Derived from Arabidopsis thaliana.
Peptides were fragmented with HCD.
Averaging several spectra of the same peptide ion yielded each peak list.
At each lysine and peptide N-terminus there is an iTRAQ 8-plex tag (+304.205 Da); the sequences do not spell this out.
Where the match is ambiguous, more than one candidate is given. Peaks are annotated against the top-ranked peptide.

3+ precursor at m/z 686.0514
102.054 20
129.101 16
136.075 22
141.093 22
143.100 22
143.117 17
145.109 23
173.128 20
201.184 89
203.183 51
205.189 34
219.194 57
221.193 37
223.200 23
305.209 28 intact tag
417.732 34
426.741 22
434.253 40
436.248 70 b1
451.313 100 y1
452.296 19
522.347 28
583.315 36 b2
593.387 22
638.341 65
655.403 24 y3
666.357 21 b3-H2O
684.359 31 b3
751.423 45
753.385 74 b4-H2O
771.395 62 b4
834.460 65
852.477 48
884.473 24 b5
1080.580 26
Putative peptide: MFTSIVGN[Deamidated]VFGFK (confident)
Modified residues: deamidation on N8 | Molecular formula: C83[13C]14H150N20[15N]2O24S | Explained intensity: 35% | Cleavages seen: 7 of 12 | Organism: Arabidopsis thaliana | Residues whose order the peaks leave open: V6-F10, G11-F12